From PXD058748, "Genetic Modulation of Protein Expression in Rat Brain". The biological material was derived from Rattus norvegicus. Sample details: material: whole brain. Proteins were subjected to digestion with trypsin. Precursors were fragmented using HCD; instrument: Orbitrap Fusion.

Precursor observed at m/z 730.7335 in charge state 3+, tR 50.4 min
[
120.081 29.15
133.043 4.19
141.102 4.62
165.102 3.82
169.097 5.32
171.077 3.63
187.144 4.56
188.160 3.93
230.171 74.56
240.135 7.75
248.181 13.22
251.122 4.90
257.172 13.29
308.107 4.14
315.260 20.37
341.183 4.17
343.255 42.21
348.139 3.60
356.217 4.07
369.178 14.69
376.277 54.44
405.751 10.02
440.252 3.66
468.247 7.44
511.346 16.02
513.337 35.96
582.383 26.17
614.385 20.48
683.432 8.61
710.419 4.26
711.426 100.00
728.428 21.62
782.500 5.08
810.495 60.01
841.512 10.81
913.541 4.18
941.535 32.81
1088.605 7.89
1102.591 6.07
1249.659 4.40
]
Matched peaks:
- y1 +K(tmt), 376.28
- y2 +H, 513.34
- y2++, 257.17
- y3 +T, 614.39
- y4 +N, 728.43
- y5 +L, 841.51
- y7 +C(cam)T, 1102.59
- y8 +F, 1249.66
- b1 +(tmt)-L, 343.26
- b3 +PA, 511.35
- b4 +A, 582.38
- b5 +E, 711.43
- b6 +V, 810.50
- b7 +M, 941.54
- b8 +F, 1088.61
- y4-H2O, 710.42
- a1, 315.26
- a5, 683.43
- a6, 782.50
- a7, 913.54
- internal PA-CO, 141.10
- internal PA, 169.10
- internal PAA, 240.14
- internal FC(cam), 308.11
- internal PAAE, 369.18
- internal PAAEV, 468.25
- imm. F, 120.08
- imm. C(cam), 133.04
- tag ion, 230.17
Sequences that fit:
* (tmt)-LPAAEVMFC(cam)TLNTHK(tmt) (very high)
Elemental formula: C92[13C]8H162N22[15N]2O26S2; Precursor mass error: +2.0 ppm; Share of listed intensity explained: 92%; Taxon: Rattus norvegicus; Order not shown by the fragments: P2-A3, C9-T10